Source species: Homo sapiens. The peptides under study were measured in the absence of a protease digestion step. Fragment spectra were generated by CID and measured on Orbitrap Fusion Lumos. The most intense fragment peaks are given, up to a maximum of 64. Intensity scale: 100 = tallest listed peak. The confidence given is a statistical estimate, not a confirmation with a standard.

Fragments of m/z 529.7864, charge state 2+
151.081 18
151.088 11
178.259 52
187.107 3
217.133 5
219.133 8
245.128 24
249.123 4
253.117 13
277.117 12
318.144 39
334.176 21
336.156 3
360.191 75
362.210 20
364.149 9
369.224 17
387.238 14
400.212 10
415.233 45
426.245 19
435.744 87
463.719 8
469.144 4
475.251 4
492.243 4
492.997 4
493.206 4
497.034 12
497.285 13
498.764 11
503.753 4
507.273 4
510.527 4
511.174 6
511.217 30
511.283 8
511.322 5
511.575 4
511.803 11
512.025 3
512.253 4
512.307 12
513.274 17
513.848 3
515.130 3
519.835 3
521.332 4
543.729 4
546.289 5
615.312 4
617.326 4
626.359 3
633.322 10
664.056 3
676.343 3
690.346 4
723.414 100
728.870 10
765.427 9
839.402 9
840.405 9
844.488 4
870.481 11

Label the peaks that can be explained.
318.144 → b3-H2O
336.156 → b3
362.210 → y7^2+
369.224 → y3
426.245 → y4
435.744 → y8^2+
513.274 → y5
546.289 → b5
615.312 → b6-H2O
626.359 → y6
633.322 → b6
690.346 → b7
723.414 → y7
870.481 → y8

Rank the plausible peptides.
{"TSFPLSGPPR": "99%"}